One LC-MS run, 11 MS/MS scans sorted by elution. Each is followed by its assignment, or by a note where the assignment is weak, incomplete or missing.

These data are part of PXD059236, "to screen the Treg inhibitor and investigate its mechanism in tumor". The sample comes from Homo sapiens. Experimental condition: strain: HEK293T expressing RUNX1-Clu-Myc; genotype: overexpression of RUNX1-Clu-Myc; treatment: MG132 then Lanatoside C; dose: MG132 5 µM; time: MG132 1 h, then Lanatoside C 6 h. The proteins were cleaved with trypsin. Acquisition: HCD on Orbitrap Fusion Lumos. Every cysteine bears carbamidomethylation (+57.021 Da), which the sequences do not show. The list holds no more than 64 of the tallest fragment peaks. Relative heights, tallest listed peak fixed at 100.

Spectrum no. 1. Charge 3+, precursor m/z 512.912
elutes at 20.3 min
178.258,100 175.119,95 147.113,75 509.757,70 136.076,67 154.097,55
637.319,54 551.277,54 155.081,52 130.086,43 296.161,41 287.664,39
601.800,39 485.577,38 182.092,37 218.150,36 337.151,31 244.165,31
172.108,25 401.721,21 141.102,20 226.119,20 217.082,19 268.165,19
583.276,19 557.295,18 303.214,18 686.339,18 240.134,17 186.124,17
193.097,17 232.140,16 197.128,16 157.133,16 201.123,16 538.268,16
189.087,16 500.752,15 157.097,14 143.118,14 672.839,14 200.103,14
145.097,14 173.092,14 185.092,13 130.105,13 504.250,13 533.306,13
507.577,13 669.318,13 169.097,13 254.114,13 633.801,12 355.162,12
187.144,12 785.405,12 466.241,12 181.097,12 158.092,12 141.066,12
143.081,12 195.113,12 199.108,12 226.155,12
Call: QAATM(+15.99)SEVEWRGR [0.99]
Chemical formula: C63H101N21O22S
Matched intensity: 38%
Bonds covered: 9 of 12
Species: Homo sapiens
Observed mass: 1535.714 Da
Peak identities:
| m/z | ion |
|---|---|
| 158.092 | y1-NH3 |
| 172.108 | a2 |
| 175.119 | y1 |
| 182.092 | b2-H2O |
| 200.103 | b2 |
| 232.140 | y2 |
| 254.114 | b3-NH3 |
| 287.664 | y4++ |
| 355.162 | b4-NH3 |
| 401.721 | y6++ |
| 466.241 | y7++ |
| 500.752 | y8-H2O++ |
| 509.757 | y8++ |
| 551.277 | y9-CH4SO++ |
| 557.295 | y4-NH3 |
| 583.276 | y9++ |
| 601.800 | y10-CH4SO++ |
| 633.801 | y10++ |
| 637.319 | y11-CH4SO++ |
| 669.318 | y11++ |
| 686.339 | y5-NH3 |
| 785.405 | y6-NH3 |

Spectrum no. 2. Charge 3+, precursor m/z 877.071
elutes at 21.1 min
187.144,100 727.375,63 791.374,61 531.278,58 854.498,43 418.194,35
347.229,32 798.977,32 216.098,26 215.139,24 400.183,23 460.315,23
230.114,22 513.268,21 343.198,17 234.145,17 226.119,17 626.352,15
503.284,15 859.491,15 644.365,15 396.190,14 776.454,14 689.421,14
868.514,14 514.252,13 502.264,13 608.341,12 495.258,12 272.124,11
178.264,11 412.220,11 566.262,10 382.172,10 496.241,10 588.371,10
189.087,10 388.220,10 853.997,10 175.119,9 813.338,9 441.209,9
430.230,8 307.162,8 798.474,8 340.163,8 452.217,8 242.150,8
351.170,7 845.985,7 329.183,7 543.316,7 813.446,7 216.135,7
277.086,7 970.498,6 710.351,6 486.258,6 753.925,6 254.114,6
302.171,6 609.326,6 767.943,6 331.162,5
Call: TISQIKSESEM(+15.99)ETDSGVPQNTGM(+15.99)K [0.90]
Chemical formula: C105H177N29O45S2
Matched intensity: 35%
Bonds covered: 8 of 23
Species: Homo sapiens
Observed mass: 2628.191 Da
Peak identities:
| m/z | ion |
|---|---|
| 187.144 | a2 |
| 215.139 | b2 |
| 302.171 | b3 |
| 329.183 | int. ISQ |
| 340.163 | int. PQN |
| 351.170 | y3 |
| 388.220 | y4-CH4SO |
| 396.190 | y7++ |
| 412.220 | b4-H2O |
| 430.230 | b4 |
| 441.209 | int. PQNT |
| 452.217 | y4 |
| 502.264 | y5-CH4SO |
| 543.316 | b5 |
| 566.262 | y5 |
| 727.375 | y7-CH4SO |
| 791.374 | y7 |
| 970.498 | y10-CH4SO |

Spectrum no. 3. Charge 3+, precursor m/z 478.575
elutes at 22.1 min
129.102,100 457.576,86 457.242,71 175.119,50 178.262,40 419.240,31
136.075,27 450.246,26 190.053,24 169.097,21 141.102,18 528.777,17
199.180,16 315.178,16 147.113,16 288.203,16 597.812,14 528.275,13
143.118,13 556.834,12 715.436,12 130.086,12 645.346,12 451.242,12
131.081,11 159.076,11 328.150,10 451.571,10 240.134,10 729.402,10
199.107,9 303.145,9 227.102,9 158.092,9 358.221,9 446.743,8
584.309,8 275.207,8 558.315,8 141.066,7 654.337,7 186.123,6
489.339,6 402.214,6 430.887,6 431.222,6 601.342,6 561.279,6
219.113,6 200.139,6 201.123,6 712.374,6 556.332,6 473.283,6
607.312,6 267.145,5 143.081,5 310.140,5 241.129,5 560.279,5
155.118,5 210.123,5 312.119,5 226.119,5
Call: GTRYM(+15.99)FSRPFR [0.90]
Chemical formula: C64H96N20O16S
Matched intensity: 37%
Bonds covered: 4 of 10
Species: Homo sapiens
Observed mass: 1432.703 Da
Peak identities:
| m/z | ion |
|---|---|
| 131.081 | a2 |
| 136.075 | imm. Y |
| 141.066 | b2-H2O |
| 158.092 | b3++ |
| 159.076 | b2 |
| 175.119 | y1 |
| 210.123 | y3++ |
| 315.178 | b3 |
| 402.214 | y3-NH3 |
| 419.240 | y3 |
| 457.242 | precursor-CH4SO+++ |
| 457.576 | precursor-CH4SO+++ isotope |
| 558.315 | y4-NH3 |
| 561.279 | b5-CH4SO |
| 645.346 | y5-NH3 |

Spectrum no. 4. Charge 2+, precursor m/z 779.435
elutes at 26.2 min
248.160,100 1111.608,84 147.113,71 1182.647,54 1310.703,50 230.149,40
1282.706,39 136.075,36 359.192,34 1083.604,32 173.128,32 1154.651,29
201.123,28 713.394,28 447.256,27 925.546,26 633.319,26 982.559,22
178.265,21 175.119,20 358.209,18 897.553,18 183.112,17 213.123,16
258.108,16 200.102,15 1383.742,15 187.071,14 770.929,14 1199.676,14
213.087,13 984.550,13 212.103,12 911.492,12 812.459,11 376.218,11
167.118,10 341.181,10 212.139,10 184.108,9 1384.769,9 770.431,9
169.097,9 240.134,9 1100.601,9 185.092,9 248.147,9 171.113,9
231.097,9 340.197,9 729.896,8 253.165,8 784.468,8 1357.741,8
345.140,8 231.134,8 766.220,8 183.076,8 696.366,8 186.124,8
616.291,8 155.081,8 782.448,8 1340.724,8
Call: VTENLRVLGEAQTK [0.99]
Chemical formula: C66H116N20O23
Matched intensity: 74%
Bonds covered: 10 of 13
Species: Homo sapiens
Observed mass: 1556.855 Da
Peak identities:
| m/z | ion |
|---|---|
| 147.113 | y1 |
| 171.113 | int. LG |
| 173.128 | a2 |
| 183.112 | b2-H2O |
| 187.071 | int. GE |
| 200.102 | int. AQ |
| 201.123 | b2 |
| 213.087 | int. TE-H2O |
| 230.149 | y2-H2O |
| 231.097 | int. TE |
| 231.134 | y2-NH3 |
| 248.160 | y2 |
| 258.108 | int. GEA |
| 345.140 | int. TEN |
| 358.209 | y3-H2O |
| 359.192 | y3-NH3 |
| 376.218 | y3 |
| 447.256 | y4 |
| 616.291 | y6-NH3 |
| 633.319 | y6 |
| 696.366 | b6-NH3 |
| 713.394 | b6 |
| 729.896 | y13++ |
| 770.431 | precursor-H2O++ |
| 770.929 | precursor-H2O++ isotope |
| 784.468 | a7 |
| 812.459 | b7 |
| 897.553 | a8 |
| 925.546 | b8 |
| 982.559 | b9 |
| 984.550 | y9-NH3 |
| 1111.608 | b10 |
| 1154.651 | a11 |
| 1182.647 | b11 |
| 1282.706 | a12 |
| 1310.703 | b12 |
| 1340.724 | y12-NH3 |
| 1357.741 | y12 |

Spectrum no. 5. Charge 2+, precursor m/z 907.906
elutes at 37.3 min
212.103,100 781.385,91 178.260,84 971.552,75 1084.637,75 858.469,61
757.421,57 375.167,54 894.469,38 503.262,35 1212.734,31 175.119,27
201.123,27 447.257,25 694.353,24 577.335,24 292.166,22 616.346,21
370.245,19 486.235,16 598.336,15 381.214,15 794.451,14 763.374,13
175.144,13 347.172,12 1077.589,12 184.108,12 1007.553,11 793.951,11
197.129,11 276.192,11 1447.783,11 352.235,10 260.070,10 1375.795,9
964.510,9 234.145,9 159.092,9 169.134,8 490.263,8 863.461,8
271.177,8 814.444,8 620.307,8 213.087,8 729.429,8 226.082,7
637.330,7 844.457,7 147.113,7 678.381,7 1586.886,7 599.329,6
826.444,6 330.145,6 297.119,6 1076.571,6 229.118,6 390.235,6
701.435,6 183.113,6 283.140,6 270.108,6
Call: unassigned
Observed mass: 1813.797 Da

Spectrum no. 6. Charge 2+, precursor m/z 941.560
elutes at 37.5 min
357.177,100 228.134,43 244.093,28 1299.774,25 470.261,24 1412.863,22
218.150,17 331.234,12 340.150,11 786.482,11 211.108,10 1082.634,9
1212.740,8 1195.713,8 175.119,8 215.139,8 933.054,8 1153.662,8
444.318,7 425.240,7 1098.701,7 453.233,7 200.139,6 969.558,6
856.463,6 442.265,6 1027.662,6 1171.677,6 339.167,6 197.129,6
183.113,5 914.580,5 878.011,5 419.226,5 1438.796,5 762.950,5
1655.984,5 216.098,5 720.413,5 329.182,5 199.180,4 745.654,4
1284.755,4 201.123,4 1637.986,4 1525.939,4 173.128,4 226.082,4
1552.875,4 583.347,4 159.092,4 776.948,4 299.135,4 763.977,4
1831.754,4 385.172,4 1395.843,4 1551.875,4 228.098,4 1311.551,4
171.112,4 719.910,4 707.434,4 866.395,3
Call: INEILSNALKRGEIIAK [0.99]
Chemical formula: C83H148N24O25
Matched intensity: 74%
Bonds covered: 12 of 16
Species: Homo sapiens
Observed mass: 1881.105 Da
Peak identities:
| m/z | ion |
|---|---|
| 200.139 | a2 |
| 201.123 | y2-NH3 |
| 211.108 | b2-NH3 |
| 216.098 | int. NE-CO |
| 218.150 | y2 |
| 226.082 | int. NE-H2O |
| 228.134 | b2 |
| 244.093 | int. NE |
| 329.182 | a3 |
| 331.234 | y3 |
| 339.167 | b3-H2O |
| 340.150 | b3-NH3 |
| 357.177 | b3 |
| 442.265 | a4 |
| 444.318 | y4 |
| 453.233 | b4-NH3 |
| 470.261 | b4 |
| 583.347 | b5 |
| 719.910 | b13++ |
| 720.413 | b13++ isotope |
| 786.482 | y7 |
| 914.580 | y8 |
| 933.054 | precursor-NH3++ |
| 1027.662 | y9 |
| 1098.701 | y10 |
| 1195.713 | y11-NH3 |
| 1212.740 | y11 |
| 1299.774 | y12 |
| 1395.843 | y13-NH3 |
| 1412.863 | y13 |
| 1438.796 | b13 |
| 1525.939 | y14 |
| 1551.875 | b14 |
| 1552.875 | b14 isotope |

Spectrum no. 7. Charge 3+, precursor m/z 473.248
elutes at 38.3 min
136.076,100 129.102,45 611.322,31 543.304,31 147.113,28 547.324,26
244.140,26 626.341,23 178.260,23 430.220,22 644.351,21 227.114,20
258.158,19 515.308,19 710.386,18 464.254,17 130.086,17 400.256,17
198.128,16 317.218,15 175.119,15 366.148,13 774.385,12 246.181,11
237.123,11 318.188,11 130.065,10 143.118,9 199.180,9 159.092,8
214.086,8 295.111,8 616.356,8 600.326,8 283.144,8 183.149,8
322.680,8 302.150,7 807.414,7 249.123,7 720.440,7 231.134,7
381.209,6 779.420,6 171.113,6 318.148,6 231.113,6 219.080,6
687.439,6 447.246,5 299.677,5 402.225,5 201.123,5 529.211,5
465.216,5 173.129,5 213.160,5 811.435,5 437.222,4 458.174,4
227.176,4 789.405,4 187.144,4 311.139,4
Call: SRWLTYFM(+15.99)AVK [0.99]
Chemical formula: C67H100N16O16S
Matched intensity: 74%
Bonds covered: 9 of 10
Species: Homo sapiens
Observed mass: 1416.722 Da
Peak identities:
| m/z | ion |
|---|---|
| 129.102 | y1-H2O |
| 130.086 | y1-NH3 |
| 136.076 | imm. Y |
| 143.118 | int. AV-CO |
| 147.113 | y1 |
| 159.092 | imm. W |
| 171.113 | int. AV |
| 219.080 | int. M(+15.99)A |
| 227.114 | b2-NH3 |
| 244.140 | b2 |
| 246.181 | y2 |
| 283.144 | int. YF-CO |
| 295.111 | int. FM(+15.99) |
| 311.139 | int. YF |
| 317.218 | y3 |
| 318.148 | int. M(+15.99)AV |
| 322.680 | b5++ |
| 366.148 | int. FM(+15.99)A |
| 400.256 | y4-CH4SO |
| 402.225 | a3 |
| 430.220 | b3 |
| 458.174 | int. YFM(+15.99) |
| 464.254 | y4 |
| 465.216 | int. FM(+15.99)AV |
| 515.308 | a4 |
| 529.211 | int. YFM(+15.99)A |
| 543.304 | b4 |
| 547.324 | y5-CH4SO |
| 611.322 | y5 |
| 616.356 | a5 |
| 626.341 | b5-H2O |
| 644.351 | b5 |
| 710.386 | y6-CH4SO |
| 774.385 | y6 |
| 779.420 | a6 |
| 789.405 | b6-H2O |
| 807.414 | b6 |
| 811.435 | y7-CH4SO |

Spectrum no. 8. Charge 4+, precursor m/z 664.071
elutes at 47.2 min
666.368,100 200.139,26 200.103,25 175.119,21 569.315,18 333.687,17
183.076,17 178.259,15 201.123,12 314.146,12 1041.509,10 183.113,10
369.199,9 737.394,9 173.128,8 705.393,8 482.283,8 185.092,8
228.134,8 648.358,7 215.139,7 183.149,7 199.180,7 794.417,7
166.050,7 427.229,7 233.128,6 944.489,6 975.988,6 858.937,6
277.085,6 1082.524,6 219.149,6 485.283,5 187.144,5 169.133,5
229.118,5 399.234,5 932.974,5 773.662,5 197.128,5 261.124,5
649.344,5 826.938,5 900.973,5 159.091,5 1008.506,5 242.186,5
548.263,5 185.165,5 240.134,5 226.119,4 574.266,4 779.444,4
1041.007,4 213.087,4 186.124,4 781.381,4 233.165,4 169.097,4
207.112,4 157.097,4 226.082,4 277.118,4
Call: AQNIM(+15.99)ESFENPFRM(+15.99)FLPSLGHR [0.99]
Chemical formula: C117H177N33O34S2
Matched intensity: 68%
Bonds covered: 13 of 21
Species: Homo sapiens
Observed mass: 2652.255 Da
Peak identities:
| m/z | ion |
|---|---|
| 157.097 | int. PS-CO |
| 173.128 | int. SL-CO |
| 175.119 | y1 |
| 183.076 | b2-NH3 |
| 183.113 | int. SL-H2O |
| 185.092 | int. PS |
| 200.103 | b2 |
| 200.139 | int. NI-CO |
| 201.123 | int. SL |
| 228.134 | int. NI |
| 261.124 | int. IM(+15.99) |
| 277.085 | int. M(+15.99)E |
| 277.118 | int. FE |
| 314.146 | b3 |
| 333.687 | y6++ |
| 369.199 | y3 |
| 399.234 | a4 |
| 427.229 | b4 |
| 482.283 | y4 |
| 548.263 | int. PFRM(+15.99) |
| 569.315 | y5 |
| 574.266 | b5 |
| 648.358 | y6-H2O |
| 649.344 | y6-NH3 |
| 666.368 | y6 |
| 705.393 | y12-CH4SO++ |
| 737.394 | y12++ |
| 794.417 | y13++ |
| 826.938 | y14-CH4SO++ |
| 858.937 | y14++ |
| 975.988 | y16++ |

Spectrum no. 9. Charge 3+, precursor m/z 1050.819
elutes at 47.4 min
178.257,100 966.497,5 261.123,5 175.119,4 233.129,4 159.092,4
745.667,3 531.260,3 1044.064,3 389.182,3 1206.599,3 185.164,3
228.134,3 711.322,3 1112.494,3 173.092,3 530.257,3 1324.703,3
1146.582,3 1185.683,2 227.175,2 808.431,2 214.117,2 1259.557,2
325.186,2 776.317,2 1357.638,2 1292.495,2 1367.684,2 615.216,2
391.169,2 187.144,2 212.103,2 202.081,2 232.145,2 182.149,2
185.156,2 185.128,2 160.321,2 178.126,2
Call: unknown
Observed mass: 3149.435 Da

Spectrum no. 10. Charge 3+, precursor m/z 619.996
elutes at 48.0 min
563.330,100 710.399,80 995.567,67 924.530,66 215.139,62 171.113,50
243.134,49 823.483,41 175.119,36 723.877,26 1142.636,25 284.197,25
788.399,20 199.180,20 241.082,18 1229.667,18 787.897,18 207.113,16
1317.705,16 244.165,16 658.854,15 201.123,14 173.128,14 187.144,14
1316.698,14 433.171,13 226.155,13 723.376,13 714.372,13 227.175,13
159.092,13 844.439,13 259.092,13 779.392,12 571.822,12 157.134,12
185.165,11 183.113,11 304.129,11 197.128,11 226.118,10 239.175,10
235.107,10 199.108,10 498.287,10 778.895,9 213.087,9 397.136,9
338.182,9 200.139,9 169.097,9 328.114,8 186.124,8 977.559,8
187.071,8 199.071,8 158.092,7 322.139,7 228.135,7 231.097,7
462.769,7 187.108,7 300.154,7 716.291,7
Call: GLLEESSFATLFPKYR [0.99]
Chemical formula: C87H132N20O25
Matched intensity: 79%
Bonds covered: 13 of 15
Species: Homo sapiens
Observed mass: 1856.966 Da
Peak identities:
| m/z | ion |
|---|---|
| 158.092 | y1-NH3 |
| 171.113 | b2 |
| 175.119 | y1 |
| 187.144 | int. TL-CO |
| 197.128 | int. TL-H2O |
| 199.180 | int. LL-CO |
| 207.113 | int. SF-CO |
| 215.139 | int. TL |
| 226.155 | int. PK |
| 227.175 | int. LL |
| 231.097 | int. EE-CO |
| 235.107 | int. SF |
| 241.082 | int. EE-H2O |
| 243.134 | int. LE |
| 259.092 | int. EE |
| 284.197 | b3 |
| 304.129 | int. SSF-H2O |
| 322.139 | int. SSF |
| 338.182 | y2 |
| 462.769 | y7++ |
| 498.287 | y8++ |
| 563.330 | y4 |
| 571.822 | y9++ |
| 658.854 | y11++ |
| 710.399 | y5 |
| 714.372 | y12-H2O++ |
| 723.376 | y12++ |
| 778.895 | y13-H2O++ |
| 779.392 | y13-H2O++ isotope |
| 787.897 | y13++ |
| 788.399 | y13++ isotope |
| 823.483 | y6 |
| 844.439 | y14++ |
| 924.530 | y7 |
| 977.559 | y8-H2O |
| 995.567 | y8 |
| 1142.636 | y9 |
| 1229.667 | y10 |
| 1316.698 | y11 |
| 1317.705 | y11 isotope |

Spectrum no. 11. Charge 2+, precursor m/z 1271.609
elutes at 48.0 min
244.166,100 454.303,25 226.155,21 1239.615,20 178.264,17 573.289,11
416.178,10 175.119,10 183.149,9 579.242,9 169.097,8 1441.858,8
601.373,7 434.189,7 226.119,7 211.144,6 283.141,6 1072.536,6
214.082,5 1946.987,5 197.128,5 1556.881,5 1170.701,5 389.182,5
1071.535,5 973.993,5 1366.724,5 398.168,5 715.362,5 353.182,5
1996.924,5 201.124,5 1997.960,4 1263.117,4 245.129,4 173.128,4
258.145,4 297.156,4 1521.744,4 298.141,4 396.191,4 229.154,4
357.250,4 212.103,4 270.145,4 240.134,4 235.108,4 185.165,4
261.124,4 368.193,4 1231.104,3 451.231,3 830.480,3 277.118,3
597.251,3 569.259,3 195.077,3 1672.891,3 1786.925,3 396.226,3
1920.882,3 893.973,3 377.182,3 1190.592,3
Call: GSSFEM(+15.99)TDDDSAIRALTQFPLPK [0.90]
Chemical formula: C110H172N28O39S
Matched intensity: 46%
Bonds covered: 9 of 22
Species: Homo sapiens
Observed mass: 2541.203 Da
Peak identities:
| m/z | ion |
|---|---|
| 214.082 | b3-H2O |
| 226.155 | y2-H2O |
| 244.166 | y2 |
| 357.250 | y3 |
| 377.182 | int. TQF |
| 454.303 | y4 |
| 601.373 | y5 |
| 830.480 | y7 |
| 893.973 | y16++ |
| 1170.701 | y10 |
| 1190.592 | y21-H2O++ |
| 1239.615 | precursor-CH4SO++ |
| 1441.858 | y13 |
| 1556.881 | y14 |
| 1786.925 | y16 |